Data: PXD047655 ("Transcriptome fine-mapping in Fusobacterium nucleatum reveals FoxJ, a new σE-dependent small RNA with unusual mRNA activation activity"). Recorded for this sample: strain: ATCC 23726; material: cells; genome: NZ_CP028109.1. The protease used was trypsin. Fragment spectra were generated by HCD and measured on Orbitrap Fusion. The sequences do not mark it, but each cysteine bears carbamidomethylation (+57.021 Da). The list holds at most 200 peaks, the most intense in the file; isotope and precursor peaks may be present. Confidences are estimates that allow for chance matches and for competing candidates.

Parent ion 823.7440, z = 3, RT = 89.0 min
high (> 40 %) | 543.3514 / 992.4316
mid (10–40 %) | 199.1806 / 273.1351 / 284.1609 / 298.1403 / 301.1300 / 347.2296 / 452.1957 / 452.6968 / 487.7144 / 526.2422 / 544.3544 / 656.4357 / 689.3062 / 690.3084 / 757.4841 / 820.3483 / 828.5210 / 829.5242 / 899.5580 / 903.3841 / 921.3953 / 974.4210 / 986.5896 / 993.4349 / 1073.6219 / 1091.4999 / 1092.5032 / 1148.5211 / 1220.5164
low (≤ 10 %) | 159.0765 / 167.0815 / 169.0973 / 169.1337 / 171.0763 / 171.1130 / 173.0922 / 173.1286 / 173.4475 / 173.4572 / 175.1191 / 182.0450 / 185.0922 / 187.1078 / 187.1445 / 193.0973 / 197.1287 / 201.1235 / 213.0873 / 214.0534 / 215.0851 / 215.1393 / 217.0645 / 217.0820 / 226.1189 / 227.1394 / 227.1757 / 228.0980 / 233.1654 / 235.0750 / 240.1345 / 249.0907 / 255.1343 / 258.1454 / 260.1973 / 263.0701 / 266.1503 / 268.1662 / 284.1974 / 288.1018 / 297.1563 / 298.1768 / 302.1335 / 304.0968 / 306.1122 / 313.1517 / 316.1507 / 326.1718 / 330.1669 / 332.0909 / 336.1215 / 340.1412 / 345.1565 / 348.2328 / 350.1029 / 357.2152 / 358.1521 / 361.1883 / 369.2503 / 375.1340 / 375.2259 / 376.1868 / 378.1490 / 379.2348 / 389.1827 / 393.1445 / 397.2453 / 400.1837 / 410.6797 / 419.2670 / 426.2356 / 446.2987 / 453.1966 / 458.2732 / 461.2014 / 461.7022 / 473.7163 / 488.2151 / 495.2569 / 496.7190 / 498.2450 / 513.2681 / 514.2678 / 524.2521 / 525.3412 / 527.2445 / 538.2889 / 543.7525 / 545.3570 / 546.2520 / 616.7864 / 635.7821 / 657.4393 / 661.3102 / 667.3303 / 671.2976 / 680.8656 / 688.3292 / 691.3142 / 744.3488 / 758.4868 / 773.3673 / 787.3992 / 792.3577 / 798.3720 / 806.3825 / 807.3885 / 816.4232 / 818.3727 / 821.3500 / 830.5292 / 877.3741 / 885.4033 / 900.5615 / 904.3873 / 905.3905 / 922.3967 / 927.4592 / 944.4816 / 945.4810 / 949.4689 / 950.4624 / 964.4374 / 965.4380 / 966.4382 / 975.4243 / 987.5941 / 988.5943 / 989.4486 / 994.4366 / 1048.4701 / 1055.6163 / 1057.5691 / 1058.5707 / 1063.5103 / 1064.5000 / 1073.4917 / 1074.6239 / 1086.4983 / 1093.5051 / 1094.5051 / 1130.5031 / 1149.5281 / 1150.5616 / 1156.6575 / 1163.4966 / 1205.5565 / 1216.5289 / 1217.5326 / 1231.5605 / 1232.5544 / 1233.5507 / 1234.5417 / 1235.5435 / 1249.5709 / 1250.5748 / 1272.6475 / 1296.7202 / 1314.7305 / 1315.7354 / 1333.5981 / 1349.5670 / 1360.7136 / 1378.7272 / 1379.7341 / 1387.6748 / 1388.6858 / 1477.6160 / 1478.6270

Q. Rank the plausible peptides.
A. HYGPAYMTAVGTM[Oxidation]SSAATLPVSLK, 99%

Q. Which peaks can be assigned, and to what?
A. 159.0765: internal GT, 169.0973: internal PA, 169.1337: internal PV-CO, 171.1130: internal AV, 173.0922: internal TA, 173.1286: internal SL-CO, 187.1078: internal VS, 197.1287: internal PV, 201.1235: internal SL, 215.1393: y_4-NH3++, 217.0645: internal M[Oxidation]S-H2O, 226.1189: internal GPA, 235.0750: internal M[Oxidation]S, 240.1345: internal VGT-H2O, 249.0907: internal TM[Oxidation], 258.1454: internal VGT, 260.1973: y_2, 266.1503: internal PVS-H2O, 273.1351: a_2, 284.1609: internal PVS, 288.1018: internal GTM[Oxidation]-H2O, 301.1300: b_2, 302.1335: b_2 13C, 306.1122: internal GTM[Oxidation], 336.1215: internal TM[Oxidation]S, 340.1412: b_3-H2O, 345.1565: b_6++, 347.2296: y_3, 348.2328: y_3 13C, 357.2152: internal AATL, 358.1521: b_3, 389.1827: internal YGPA, 393.1445: internal GTM[Oxidation]S, 397.2453: internal LPVS, 410.6797: b_7++, 446.2987: y_4, 452.1957: b_8-H2O++, 452.6968: b_8-H2O++ 13C, 453.1966: b_8-H2O++ 13C2, 461.2014: b_8++, 461.7022: b_8++ 13C, 487.7144: b_9-H2O++, 488.2151: b_9-H2O++ 13C, 496.7190: b_9++, 498.2450: a_5, 525.3412: y_5-H2O, 526.2422: b_5, 527.2445: b_5 13C, 543.3514: y_5, 544.3544: y_5 13C, 545.3570: y_5 13C2, 546.2520: b_10++, 656.4357: y_6, 657.4393: y_6 13C, 661.3102: a_6, 671.2976: b_6-H2O, 680.8656: y_14-H2O++, 689.3062: b_6, 690.3084: b_6 13C, 691.3142: b_6 13C2, 757.4841: y_7, 758.4868: y_7 13C, 820.3483: b_7, 821.3500: b_7 13C, 828.5210: y_8, 829.5242: y_8 13C, 830.5292: y_8 13C2, 899.5580: y_9, 900.5615: y_9 13C, 903.3841: b_8-H2O, 904.3873: b_8-H2O 13C, 905.3905: b_8-H2O 13C2, 921.3953: b_8, 922.3967: b_8 13C, 964.4374: a_9, 965.4380: a_9 13C, 966.4382: a_9 13C2, 974.4210: b_9-H2O, 975.4243: b_9-H2O 13C, 986.5896: y_10, 987.5941: y_10 13C, 988.5943: y_10 13C2, 992.4316: b_9, 993.4349: b_9 13C, 994.4366: b_9 13C2, 1055.6163: y_11-H2O, 1063.5103: a_10, 1073.4917: b_10-H2O, 1073.6219: y_11, 1074.6239: y_11 13C, 1091.4999: b_10, 1092.5032: b_10 13C, 1093.5051: b_10 13C2, 1094.5051: b_10 13C3, 1130.5031: b_11-H2O, 1148.5211: b_11, 1149.5281: b_11 13C, 1156.6575: y_12-CH4SO, 1231.5605: b_12-H2O, 1232.5544: b_12-H2O 13C, 1233.5507: b_12-H2O 13C2, 1249.5709: b_12, 1250.5748: b_12 13C, 1314.7305: y_14-CH4SO, 1315.7354: y_14-CH4SO 13C, 1360.7136: y_14-H2O, 1378.7272: y_14, 1379.7341: y_14 13C

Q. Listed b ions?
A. b2, b3, b5, b6, b7, b8, b9, b10, b11 and b12.

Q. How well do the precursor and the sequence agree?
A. The error is +0.9 ppm relative to the theoretical m/z of 823.7433.